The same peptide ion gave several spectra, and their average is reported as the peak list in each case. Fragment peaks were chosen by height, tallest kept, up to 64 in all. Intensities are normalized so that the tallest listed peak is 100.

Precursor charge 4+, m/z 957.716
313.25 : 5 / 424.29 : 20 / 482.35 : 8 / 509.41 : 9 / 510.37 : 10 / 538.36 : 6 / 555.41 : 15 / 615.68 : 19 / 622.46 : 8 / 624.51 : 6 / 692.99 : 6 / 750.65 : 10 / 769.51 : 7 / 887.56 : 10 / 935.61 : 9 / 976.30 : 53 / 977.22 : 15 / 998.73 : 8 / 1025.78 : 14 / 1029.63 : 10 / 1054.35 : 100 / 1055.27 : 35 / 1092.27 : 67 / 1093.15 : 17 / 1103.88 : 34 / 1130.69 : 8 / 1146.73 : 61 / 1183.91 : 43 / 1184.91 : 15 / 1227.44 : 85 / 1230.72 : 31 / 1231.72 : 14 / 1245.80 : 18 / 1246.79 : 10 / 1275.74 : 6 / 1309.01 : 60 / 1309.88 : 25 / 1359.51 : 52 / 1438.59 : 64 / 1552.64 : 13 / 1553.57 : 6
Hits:
- SEGPAIGIDLGTTYSC[Carbamidomethyl]VGVWQHDRVEIIANDQGNR [90%]
Modified residues: carbamidomethylation on C16
Theoretical neutral mass: 3826.8333 Da
Stretches of unproven order: S1-I6, G7-I8, D9-L10, G11-T12, W20-H22, R24-I27, I28-R35
Identified fragments: 424.29 (b5-H2O), 555.41 (b6), 692.99 (y12++), 750.65 (y13++), 887.56 (y8), 935.61 (b10-H2O), 976.30 (y16++), 1025.78 (y17++), 1054.35 (y18++), 1092.27 (y29+++), 1103.88 (y19++), 1183.91 (y20++), 1227.44 (y21++), 1309.01 (y22++), 1359.51 (y23++), 1438.59 (y25++), 1552.64 (y27++)

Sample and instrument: Source organism: Zea mays. Fragmentation was carried out by HCD. Fragment masses are of low resolution, good to about 0.5 m/z.